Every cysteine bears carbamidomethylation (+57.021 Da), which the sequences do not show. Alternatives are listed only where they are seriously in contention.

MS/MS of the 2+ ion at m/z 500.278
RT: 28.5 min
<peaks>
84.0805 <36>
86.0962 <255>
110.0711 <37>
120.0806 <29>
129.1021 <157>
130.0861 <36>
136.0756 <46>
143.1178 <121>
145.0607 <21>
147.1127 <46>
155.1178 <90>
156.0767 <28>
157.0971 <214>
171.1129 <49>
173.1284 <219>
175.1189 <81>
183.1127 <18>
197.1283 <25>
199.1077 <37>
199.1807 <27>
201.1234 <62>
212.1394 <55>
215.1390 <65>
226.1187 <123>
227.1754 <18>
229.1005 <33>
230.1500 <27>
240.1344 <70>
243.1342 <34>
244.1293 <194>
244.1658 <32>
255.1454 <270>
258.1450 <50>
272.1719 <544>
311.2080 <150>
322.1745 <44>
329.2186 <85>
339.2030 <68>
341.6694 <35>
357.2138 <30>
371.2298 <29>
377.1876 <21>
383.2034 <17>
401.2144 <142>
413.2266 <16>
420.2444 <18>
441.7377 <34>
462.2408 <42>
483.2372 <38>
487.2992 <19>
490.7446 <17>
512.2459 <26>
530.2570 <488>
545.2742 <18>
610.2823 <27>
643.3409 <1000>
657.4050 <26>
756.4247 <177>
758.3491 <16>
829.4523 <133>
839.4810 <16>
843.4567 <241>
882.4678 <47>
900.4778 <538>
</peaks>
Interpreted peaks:
- 86.10: imm(L/I)
- 129.10: a2
- 145.06: GS internal
- 157.10: b2
- 173.13: SI-CO internal
- 175.12: y1
- 183.11: SI-H2O internal
- 199.18: IL-CO internal
- 201.12: SI internal
- 215.14: LE-CO internal
- 226.12: b3-H2O
- 227.18: IL internal
- 240.13: GSI-H2O internal
- 243.13: LE internal
- 244.13: b3
- 255.15: y2-NH3
- 258.15: GSI internal
- 272.17: y2
- 322.17: y5++
- 329.22: a4
- 339.20: b4-H2O
- 357.21: b4
- 371.23: GSIL internal
- 383.20: y3-H2O
- 401.21: y3
- 413.23: y7-H2O++
- 441.74: y8-H2O++
- 512.25: y4-H2O
- 530.26: y4
- 643.34: y5
- 756.42: y6
- 843.46: y7
- 882.47: y8-H2O
- 900.48: y8
Sequence: VGSILEEPR
Chance of being right: 99%
Elemental formula: C43H74N12O15
Explained intensity: 81%
Bonds covered: 8 of 8
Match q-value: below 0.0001
Order not fixed by the main ion series: none

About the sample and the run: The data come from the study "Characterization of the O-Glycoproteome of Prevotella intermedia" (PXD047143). Source species: Prevotella intermedia ATCC 25611 = DSM 20706. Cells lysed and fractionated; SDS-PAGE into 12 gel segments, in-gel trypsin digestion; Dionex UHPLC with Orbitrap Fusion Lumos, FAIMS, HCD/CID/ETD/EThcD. Sample conditions: strain: ATCC 25611. Cleaved with trypsin. Data acquired on Orbitrap Fusion Lumos.